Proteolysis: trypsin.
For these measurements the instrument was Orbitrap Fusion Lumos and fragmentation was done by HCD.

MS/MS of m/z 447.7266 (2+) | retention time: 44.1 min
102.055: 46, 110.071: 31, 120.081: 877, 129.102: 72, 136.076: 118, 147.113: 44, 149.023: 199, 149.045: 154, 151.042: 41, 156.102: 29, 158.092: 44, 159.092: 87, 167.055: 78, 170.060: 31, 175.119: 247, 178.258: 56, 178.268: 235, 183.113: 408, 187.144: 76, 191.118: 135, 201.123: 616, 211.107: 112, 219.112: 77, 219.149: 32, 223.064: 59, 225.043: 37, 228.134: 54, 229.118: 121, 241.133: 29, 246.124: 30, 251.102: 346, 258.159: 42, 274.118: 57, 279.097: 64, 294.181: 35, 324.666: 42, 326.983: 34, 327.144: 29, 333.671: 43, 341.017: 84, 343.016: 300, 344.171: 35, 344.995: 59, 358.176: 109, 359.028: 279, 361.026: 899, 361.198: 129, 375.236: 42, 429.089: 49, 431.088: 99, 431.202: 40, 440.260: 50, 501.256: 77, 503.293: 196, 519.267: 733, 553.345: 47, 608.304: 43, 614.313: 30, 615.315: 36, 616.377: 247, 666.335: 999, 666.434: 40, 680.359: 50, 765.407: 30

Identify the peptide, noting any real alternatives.
EVFASWR
Conf.: firm, 99%
Other candidates: none close

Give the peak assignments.
ion	m/z
y5	666.335
imm. F	120.081
y4	519.267
a2	201.123
y1	175.119
internal FA-CO	191.118
y2	361.198
b2	229.118
b2-H2O	211.107
b3-H2O	358.176
imm. W	159.092
y4-H2O	501.256
internal FA	219.112
internal SW	274.118
a1	102.055
y1-NH3	158.092
y5^2	333.671
y5-H2O^2	324.666
y3-NH3	431.202
y2-NH3	344.171
y6	765.407
internal SW-CO	246.124